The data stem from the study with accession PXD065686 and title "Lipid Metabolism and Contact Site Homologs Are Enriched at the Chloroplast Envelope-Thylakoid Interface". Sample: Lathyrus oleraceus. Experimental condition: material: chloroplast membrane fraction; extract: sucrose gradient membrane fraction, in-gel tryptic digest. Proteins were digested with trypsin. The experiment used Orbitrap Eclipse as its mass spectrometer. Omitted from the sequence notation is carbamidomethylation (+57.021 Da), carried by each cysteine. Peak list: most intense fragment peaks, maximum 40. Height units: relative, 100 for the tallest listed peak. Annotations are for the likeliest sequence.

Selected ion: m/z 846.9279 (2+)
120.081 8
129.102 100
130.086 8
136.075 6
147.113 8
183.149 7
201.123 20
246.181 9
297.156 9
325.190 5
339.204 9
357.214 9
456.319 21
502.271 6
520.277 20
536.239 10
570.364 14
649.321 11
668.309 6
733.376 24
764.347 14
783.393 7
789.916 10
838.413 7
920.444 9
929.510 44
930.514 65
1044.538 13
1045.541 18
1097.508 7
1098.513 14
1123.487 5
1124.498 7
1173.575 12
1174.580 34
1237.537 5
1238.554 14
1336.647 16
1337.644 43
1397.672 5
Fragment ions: 147.11: y(1), 246.18: y(2), 456.32: y(4), 570.36: y(5), 929.51: y(8), 1044.54: y(9), 1173.58: y(10), 1336.65: y(11), 357.21: b(3), 520.28: b(4), 649.32: b(5), 764.35: b(6), 1123.49: b(9), 1237.54: b(10), 129.10: y(1)-H2O, 130.09: y(1)-NH3, 339.20: b(3)-H2O, 502.27: b(4)-H2O, 201.12: a(2), 838.41: prec-NH3 2+, 325.19: int NPL, 536.24: int KYED, 120.08: imm(F), 136.08: imm(Y), 1124.50: b(9) isotope
Peptide matches:
  DLKYEDPFDNPLVK	0.99
Modified residues: none; Precursor mass error: +0.4 ppm; Share of listed intensity explained: 59%; Cleavages seen: 8 of 13; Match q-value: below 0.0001; Protein: Sister chromatid cohesion protein 1 (KIW84_050274, A0A9D4WI47); Residues: 132-145; Organism: Pisum sativum; Observed mass: 1691.841 Da; Residues whose order the peaks leave open: D1-K3, P7-D9, P11-L12